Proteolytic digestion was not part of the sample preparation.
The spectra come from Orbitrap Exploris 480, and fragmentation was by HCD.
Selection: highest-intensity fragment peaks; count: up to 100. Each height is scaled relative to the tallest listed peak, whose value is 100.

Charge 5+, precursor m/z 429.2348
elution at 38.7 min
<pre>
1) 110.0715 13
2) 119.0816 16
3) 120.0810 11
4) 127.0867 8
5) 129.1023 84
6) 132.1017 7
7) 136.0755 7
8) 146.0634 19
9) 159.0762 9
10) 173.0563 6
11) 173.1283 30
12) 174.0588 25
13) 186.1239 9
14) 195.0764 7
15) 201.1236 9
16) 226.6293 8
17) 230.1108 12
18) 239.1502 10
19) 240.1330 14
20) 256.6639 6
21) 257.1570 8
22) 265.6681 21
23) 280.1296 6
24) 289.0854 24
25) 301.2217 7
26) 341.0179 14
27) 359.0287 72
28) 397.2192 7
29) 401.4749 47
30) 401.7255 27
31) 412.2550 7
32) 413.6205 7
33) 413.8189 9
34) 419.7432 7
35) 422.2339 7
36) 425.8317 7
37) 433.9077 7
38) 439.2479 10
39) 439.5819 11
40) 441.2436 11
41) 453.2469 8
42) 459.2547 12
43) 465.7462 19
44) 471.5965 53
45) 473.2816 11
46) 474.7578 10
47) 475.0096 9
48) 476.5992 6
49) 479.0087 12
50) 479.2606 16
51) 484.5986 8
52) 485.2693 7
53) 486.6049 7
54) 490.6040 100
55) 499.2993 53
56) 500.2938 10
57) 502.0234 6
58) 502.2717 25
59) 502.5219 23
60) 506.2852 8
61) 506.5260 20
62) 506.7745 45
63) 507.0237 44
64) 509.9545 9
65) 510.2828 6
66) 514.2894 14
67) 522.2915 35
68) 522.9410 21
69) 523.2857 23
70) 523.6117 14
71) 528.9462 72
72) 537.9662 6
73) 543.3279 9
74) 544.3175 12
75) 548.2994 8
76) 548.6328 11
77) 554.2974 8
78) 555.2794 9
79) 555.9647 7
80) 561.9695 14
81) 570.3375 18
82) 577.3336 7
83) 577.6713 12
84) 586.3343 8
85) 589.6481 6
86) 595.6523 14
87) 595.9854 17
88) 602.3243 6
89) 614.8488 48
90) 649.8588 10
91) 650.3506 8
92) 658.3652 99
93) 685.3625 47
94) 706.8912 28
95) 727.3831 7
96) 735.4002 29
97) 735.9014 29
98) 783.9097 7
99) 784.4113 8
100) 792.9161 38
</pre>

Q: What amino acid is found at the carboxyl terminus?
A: L/I (leucine or isoleucine).

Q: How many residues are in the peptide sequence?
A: 20 residues in total.

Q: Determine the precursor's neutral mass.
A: First m/z − 1.00728, then × 5: 2141.138 Da.

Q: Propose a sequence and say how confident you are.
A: TQKTVDGPSGKLWRDGRGAL
Match probability: 99%

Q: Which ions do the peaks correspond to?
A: 132.1017: y1; 230.1108: b2; 425.8317: precursor-17^5; 439.2479: y12^3; 439.5819: y12^3+i; 441.2436: b4-18; 459.2547: b4; 465.7462: y8^2; 471.5965: y13^3; 473.2816: y5; 490.6040: y14^3; 522.2915: y9^2; 528.9462: y15^3; 561.9695: y16^3; 577.3336: y10-18^2; 586.3343: y10^2; 595.6523: y17^3; 595.9854: y17^3+i; 614.8488: y11^2; 649.8588: y12-17^2; 658.3652: y12^2; 706.8912: y13^2; 727.3831: y7-17; 735.4002: y14^2; 735.9014: y14^2+i; 783.9097: y15-18^2; 784.4113: y15-18^2+i; 792.9161: y15^2

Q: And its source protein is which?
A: Glyceraldehyde-3-phosphate dehydrogenase (GAPDH, P04406, Homo sapiens), residues 184 to 203.

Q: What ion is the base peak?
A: Peak m/z 490.6040 -> y14^3: the last 14 residues (GPSGKLWRDGRGAL), charge 3+.